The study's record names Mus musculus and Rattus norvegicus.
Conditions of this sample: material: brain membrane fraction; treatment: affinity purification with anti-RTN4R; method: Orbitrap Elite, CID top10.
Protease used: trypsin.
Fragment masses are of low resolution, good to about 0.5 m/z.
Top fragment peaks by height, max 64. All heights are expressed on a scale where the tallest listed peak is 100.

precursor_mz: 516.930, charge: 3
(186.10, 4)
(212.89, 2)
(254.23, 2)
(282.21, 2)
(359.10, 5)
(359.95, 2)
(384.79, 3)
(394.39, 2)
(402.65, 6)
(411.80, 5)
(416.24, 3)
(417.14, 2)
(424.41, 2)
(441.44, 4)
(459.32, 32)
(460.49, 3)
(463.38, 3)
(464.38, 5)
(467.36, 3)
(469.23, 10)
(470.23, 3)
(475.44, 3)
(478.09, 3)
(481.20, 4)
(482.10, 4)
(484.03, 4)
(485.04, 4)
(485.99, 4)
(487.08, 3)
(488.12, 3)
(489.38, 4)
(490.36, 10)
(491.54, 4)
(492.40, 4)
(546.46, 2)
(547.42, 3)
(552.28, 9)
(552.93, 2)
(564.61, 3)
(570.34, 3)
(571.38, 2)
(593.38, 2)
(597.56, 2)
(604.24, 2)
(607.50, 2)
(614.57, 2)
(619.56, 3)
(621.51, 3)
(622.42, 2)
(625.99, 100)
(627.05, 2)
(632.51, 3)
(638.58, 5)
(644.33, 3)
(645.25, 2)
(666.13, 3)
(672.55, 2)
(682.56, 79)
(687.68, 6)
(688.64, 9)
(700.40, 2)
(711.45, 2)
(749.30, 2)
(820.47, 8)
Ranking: {"K(cam)LFADAEEEQRR": "65%", "(cam)-KLFADAEEEQRR": "25%"}
Observed mass: 1547.768 Da
Ion assignments (first sequence):
459.32 y3
552.28 y9^2
625.99 y10^2
682.56 y11^2
460.49 y3 iso1